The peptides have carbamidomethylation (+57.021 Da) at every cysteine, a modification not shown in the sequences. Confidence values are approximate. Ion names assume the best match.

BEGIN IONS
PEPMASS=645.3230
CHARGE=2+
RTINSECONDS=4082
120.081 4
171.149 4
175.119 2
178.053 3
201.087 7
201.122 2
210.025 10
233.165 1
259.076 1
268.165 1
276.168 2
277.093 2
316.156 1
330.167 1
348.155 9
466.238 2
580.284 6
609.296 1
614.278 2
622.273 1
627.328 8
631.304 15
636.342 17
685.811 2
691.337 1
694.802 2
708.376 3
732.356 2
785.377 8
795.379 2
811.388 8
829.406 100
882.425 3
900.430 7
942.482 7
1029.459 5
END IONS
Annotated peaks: 175.119 y1 +R, 276.168 y2 +T, 631.304 y5 +PEE, 316.156 y5++, 732.356 y6 +T, 829.406 y7 +P, 942.482 y8 +L, 201.087 b2 +AE, 348.155 b3 +F, 614.278 y5-NH3, 811.388 y7-H2O, 120.081 imm F
Hits:
  AEFLPTPEETR [0.99]
Modified residues: none
Explained intensity: 63%
Bonds covered: 7 of 10
From protein: Uncharacterized protein (CHLRE_01g000900v5, A0A2K3E4Q3)
Organism: Chlamydomonas reinhardtii

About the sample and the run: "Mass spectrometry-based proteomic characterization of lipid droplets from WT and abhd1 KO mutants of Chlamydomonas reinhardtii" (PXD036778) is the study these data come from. Organism(s): Chlamydomonas reinhardtii. The peptides come from proteins digested with trypsin. Mass spectrometer: Q Exactive HF.